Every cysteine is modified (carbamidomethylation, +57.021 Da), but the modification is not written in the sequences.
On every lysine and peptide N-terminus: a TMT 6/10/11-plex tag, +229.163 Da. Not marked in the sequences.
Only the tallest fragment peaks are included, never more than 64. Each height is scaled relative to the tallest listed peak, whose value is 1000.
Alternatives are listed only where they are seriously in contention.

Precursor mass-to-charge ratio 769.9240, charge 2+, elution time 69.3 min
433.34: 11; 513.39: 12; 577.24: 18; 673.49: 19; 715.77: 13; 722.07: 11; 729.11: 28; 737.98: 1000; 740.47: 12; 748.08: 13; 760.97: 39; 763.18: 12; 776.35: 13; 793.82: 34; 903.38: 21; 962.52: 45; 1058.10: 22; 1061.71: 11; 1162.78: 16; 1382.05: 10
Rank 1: M[Oxidation]TVWTNQGK
Probability: 90%
Modified residues: oxidation on M1
Formula: C62[13C]8H113N15[15N]2O19S
Theoretical neutral mass: 1537.8328 Da
Explained intensity: 7%
Bond coverage: 2 of 8
Source protein: DUF302 domain-containing protein (PAPYR_2858, A0ABQ8UTE0)
Position in protein: 86-94
Precursor neutral mass: 1537.833 Da
Explained peaks:
433.34: 11 "y2"; 513.39: 12 "n/a"; 577.24: 18 "n/a"; 673.49: 19 "n/a"; 715.77: 13 "n/a"; 722.07: 11 "n/a"; 729.11: 28 "n/a"; 737.98: 1000 "n/a"; 740.47: 12 "n/a"; 748.08: 13 "n/a"; 760.97: 39 "precursor-H2O 2+"; 763.18: 12 "n/a"; 776.35: 13 "n/a"; 793.82: 34 "n/a"; 903.38: 21 "n/a"; 962.52: 45 "y6"; 1058.10: 22 "n/a"; 1061.71: 11 "n/a"; 1162.78: 16 "n/a"; 1382.05: 10 "n/a"

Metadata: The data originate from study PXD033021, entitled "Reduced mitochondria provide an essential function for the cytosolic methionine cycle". Sample species: Paratrimastix pyriformis. Conditions of this sample: material: cells; tmt channels: differential centrifugation subcellular fractions (LOPIT). Digestion protease: trypsin. Acquisition details: instrument Orbitrap Fusion, fragmentation CID. MS2 resolution: low (0.5 m/z tolerance).